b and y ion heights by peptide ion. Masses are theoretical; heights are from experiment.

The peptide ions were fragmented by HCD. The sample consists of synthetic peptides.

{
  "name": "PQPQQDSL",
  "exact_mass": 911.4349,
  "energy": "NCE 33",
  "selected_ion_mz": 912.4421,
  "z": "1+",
  "mz": [132.102, 219.134, 226.119, 451.230, 462.219, 579.289, 590.278, 687.331, 694.315],
  "ab": [2, 6, 89, 7, 21, 4, 4, 100, 4],
  "assignment": ["y1+", "y2+", "b2+", "b4+", "y4+", "b5+", "y5+", "y6+", "b6+"]
}

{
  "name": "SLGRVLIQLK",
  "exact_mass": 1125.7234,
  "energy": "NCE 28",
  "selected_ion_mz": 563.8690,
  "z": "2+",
  "mz": [147.113, 201.123, 260.197, 370.245, 388.255, 414.246, 434.274, 490.816, 501.340, 513.314, 614.424, 626.398, 713.492, 739.482, 867.541, 926.615, 980.625],
  "ab": [42, 7, 46, 13, 15, 6, 30, 5, 6, 4, 4, 17, 4, 55, 100, 7, 61],
  "assignment": ["y1+", "b2+", "y2+", "b7++", "y3+", "b4+", "b8++", "b9++", "y4+", "b5+", "y5+", "b6+", "y6+", "b7+", "b8+", "y8+", "b9+"]
}

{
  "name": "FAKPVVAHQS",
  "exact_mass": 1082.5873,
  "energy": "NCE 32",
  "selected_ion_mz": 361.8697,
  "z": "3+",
  "mz": [106.050, 219.113, 234.108, 369.201, 371.167, 433.248, 442.204, 444.261, 541.273, 543.329, 640.341, 737.394],
  "ab": [28, 19, 50, 50, 82, 11, 100, 25, 71, 53, 27, 72],
  "assignment": ["y1+", "b2+", "y2+", "y7++", "y3+", "y8++", "y4+", "b4+", "y5+", "b5+", "y6+", "y7+"]
}

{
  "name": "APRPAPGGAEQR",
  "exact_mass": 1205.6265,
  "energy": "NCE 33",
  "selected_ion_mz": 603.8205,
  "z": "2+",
  "mz": [169.097, 175.119, 303.178, 325.198, 357.680, 388.214, 441.725, 452.735, 493.288, 516.765, 519.776, 560.279, 568.302, 617.300, 704.384, 714.353, 775.421, 785.390, 882.443, 904.464, 1032.522],
  "ab": [7, 29, 100, 45, 4, 4, 4, 5, 10, 5, 38, 6, 6, 3, 3, 19, 13, 4, 94, 81, 18],
  "assignment": ["b2+", "y1+", "y2+", "b3+", "y7++", "b9++", "y9++", "b10++", "b5+", "b11++", "y10++", "y5+", "y11++", "y6+", "b8+", "y7+", "b9+", "y8+", "y9+", "b10+", "b11+"]
}

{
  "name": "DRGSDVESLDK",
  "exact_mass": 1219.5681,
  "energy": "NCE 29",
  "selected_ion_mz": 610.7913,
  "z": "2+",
  "mz": [147.113, 262.140, 272.135, 315.646, 375.224, 380.167, 416.189, 423.683, 462.256, 531.216, 553.278, 591.298, 630.284, 690.367, 759.327, 805.394, 846.359, 892.426, 949.447, 959.443, 1074.470],
  "ab": [47, 63, 6, 2, 13, 3, 3, 8, 33, 43, 100, 7, 19, 20, 52, 1, 36, 2, 13, 43, 68],
  "assignment": ["y1+", "y2+", "b2+", "b6++", "y3+", "b7++", "b4+", "b8++", "y4+", "b5+", "y10++", "y5+", "b6+", "y6+", "b7+", "y7+", "b8+", "y8+", "y9+", "b9+", "b10+"]
}

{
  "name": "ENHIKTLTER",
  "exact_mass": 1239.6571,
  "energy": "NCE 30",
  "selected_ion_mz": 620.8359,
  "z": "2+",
  "mz": [175.119, 244.093, 304.162, 381.152, 405.209, 494.236, 499.293, 518.293, 556.315, 619.341, 622.331, 747.436, 860.520, 997.579, 1066.553],
  "ab": [46, 2, 2, 60, 9, 22, 66, 10, 23, 41, 2, 100, 53, 8, 5],
  "assignment": ["y1+", "b2+", "y2+", "b3+", "y3+", "b4+", "y8++", "y4+", "y9++", "y5+", "b5+", "y6+", "y7+", "y8+", "b9+"]
}

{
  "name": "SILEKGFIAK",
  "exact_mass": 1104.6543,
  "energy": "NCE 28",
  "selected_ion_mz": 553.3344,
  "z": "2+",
  "mz": [147.113, 201.123, 218.150, 314.207, 443.250, 453.276, 509.818, 535.324, 663.419, 775.435, 792.461, 888.519, 905.545, 959.556],
  "ab": [19, 44, 19, 15, 4, 78, 15, 22, 30, 11, 52, 11, 100, 7],
  "assignment": ["y1+", "b2+", "y2+", "b3+", "b4+", "y8++", "y9++", "y5+", "y6+", "b7+", "y7+", "b8+", "y8+", "b9+"]
}

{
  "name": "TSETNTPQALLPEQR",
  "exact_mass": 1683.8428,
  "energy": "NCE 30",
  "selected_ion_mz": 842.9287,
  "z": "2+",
  "mz": [175.119, 189.087, 303.178, 318.130, 419.177, 432.220, 526.298, 529.273, 533.220, 576.822, 634.268, 642.357, 755.441, 826.478, 930.416, 954.537, 1043.500, 1051.589, 1152.637, 1156.584, 1266.680, 1367.728],
  "ab": [3, 4, 10, 5, 5, 1, 12, 87, 4, 2, 10, 28, 13, 12, 2, 5, 3, 100, 13, 3, 8, 4],
  "assignment": ["y1+", "b2+", "y2+", "b3+", "b4+", "y3+", "y9++", "y4+", "b5+", "y10++", "b6+", "y5+", "y6+", "y7+", "b9+", "y8+", "b10+", "y9+", "y10+", "b11+", "y11+", "y12+"]
}